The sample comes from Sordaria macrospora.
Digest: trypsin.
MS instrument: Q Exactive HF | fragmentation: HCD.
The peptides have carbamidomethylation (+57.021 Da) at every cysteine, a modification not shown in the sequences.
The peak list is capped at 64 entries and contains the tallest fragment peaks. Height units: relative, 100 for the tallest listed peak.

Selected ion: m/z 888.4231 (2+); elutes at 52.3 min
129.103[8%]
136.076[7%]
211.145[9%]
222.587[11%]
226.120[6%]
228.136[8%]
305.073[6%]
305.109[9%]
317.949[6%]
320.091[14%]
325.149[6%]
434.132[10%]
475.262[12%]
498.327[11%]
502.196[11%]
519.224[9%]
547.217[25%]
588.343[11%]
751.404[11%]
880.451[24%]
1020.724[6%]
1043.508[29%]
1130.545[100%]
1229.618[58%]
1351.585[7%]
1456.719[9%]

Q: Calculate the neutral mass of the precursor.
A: Neutral mass: 1774.832 Da; formula: (m/z − 1.00728) × 2.

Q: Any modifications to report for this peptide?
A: Yep: oxidation on M3.

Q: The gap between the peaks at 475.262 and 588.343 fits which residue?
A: It works out to 113.081, which fits leucine or isoleucine (L/I) (residue mass 113.084).

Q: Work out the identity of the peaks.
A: {"y4": 475.262, "y5": 588.343, "y6": 751.404, "y7": 880.451, "y8": 1043.508, "y9": 1130.545, "y10": 1229.618, "y12": 1456.719, "b3": 320.091, "b4": 434.132, "b5": 547.217, "a5": 519.224, "internal NL": 228.136, "imm Y": 136.076}

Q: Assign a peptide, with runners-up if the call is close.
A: DGM(+15.99)NLVSYEYIATQR
Confidence: 99%

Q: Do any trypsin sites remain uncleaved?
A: There are none.

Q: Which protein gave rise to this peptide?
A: Trehalose-6-phosphate synthase (SMACR_06043, A0A8S8ZHB7), residues 387 to 401.

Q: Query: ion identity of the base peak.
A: m/z 1130.545 is assigned as y9, that is, the last 9 residues (SYEYIATQR), charge 1+.